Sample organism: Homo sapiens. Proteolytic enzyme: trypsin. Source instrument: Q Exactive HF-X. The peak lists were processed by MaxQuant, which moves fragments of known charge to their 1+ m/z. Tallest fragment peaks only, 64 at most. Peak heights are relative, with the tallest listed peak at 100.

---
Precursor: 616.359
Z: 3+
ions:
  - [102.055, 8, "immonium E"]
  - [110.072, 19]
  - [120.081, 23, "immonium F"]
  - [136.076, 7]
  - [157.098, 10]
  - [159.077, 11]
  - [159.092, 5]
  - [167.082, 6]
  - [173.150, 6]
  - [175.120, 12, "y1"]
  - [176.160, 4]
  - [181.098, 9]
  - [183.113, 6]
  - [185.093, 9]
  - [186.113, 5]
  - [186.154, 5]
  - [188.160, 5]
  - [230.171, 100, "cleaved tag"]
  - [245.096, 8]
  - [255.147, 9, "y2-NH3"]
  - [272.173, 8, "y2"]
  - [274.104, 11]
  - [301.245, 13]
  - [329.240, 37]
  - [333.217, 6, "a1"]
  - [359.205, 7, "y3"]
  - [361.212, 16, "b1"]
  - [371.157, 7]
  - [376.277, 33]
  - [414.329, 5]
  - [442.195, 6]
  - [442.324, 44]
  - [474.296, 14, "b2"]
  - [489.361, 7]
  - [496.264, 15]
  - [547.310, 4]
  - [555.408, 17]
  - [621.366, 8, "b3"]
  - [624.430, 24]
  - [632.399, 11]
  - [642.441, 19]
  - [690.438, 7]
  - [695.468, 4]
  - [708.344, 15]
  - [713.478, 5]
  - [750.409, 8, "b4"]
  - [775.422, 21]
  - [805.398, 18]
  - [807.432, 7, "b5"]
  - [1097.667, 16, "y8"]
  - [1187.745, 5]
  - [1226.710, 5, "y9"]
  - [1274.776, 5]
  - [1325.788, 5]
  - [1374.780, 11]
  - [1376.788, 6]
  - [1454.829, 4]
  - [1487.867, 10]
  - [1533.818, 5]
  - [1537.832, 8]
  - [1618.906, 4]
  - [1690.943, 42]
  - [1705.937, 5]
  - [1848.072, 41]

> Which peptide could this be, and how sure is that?
[TMT6plex]-MIFEGPNK[TMT6plex]LSPR (confidence 99%)

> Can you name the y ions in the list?
y1, y2, y3, y8 and y9.

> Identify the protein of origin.
Pre-mRNA cleavage complex 2 protein Pcf11 (PCF11, O94913), residues 768 to 779.

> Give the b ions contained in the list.
b1, b2, b3, b4 and b5.

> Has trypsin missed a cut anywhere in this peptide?
missed=1; after K8.